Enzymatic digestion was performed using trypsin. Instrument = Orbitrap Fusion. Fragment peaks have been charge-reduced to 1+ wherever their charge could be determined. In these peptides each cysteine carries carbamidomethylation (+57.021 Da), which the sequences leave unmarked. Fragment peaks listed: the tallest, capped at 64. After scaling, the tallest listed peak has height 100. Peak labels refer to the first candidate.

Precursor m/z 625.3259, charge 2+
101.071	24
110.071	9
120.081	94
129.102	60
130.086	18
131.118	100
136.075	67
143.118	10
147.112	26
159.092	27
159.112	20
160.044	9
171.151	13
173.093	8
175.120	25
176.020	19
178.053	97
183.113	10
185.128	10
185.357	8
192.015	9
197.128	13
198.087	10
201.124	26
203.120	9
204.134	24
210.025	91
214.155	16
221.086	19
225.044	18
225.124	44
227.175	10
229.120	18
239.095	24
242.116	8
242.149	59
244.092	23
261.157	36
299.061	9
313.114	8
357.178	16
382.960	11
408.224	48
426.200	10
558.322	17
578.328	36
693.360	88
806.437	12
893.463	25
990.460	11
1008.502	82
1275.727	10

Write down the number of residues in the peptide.
12 amino acid residues.

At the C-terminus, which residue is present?
Lysine (K).

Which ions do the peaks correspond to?
y1 at 147.112, y2 at 204.134, y3 at 261.157, y4 at 408.224, y6 at 578.328, y7 at 693.360, y8 at 806.437, y9 at 893.463, y10 at 1008.502, b2 at 242.149, b3 at 357.178, y1-H2O at 129.102, y1-NH3 at 130.086, b2-NH3 at 225.124, b4-H2O at 426.200, a2 at 214.155, SL-H2O internal at 183.113, SL internal at 201.124, LN[Deamidated] internal at 229.120, QD internal at 244.092, imm Q at 101.071, imm F at 120.081

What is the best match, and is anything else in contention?
1. LQDSLN[Deamidated]GLFGGK: firm

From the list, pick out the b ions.
b2 and b3.

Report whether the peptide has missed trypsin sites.
No missed sites.

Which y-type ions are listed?
y1, y2, y3, y4, y6, y7, y8, y9 and y10.